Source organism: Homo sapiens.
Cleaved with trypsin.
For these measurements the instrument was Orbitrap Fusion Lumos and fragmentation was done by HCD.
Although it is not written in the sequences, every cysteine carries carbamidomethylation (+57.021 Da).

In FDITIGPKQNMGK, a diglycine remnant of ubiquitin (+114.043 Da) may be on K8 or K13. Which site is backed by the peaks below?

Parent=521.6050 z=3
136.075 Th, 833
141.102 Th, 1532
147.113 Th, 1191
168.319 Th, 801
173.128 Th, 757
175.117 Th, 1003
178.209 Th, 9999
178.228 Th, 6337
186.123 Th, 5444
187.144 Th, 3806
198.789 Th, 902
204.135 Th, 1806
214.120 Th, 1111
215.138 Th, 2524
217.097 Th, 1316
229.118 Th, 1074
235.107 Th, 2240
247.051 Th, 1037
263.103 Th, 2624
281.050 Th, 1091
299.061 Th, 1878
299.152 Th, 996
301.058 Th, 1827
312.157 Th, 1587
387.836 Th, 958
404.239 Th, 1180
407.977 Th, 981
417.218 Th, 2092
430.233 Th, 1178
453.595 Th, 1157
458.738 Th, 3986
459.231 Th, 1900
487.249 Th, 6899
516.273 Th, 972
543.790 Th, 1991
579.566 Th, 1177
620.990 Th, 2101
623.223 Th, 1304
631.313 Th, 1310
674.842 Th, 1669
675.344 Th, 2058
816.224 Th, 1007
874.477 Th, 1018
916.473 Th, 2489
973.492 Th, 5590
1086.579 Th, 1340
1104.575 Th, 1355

Judged by y1 at 147.113 and y2 at 204.135, the fit is to K8 and not to K13. site: K8 | peptide: FDITIGPK[GG]QNMGK.

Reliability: probable, 95%
Fragment annotation: 147.113 (y1) | 204.135 (y2) | 916.473 (y7) | 458.738 (y7^2+) | 973.492 (y8) | 487.249 (y8^2+) | 1086.579 (y9) | 543.790 (y9^2+) | 263.103 (b2) | 186.123 (y2-H2O) | 459.231 (b4-H2O) | 235.107 (a2)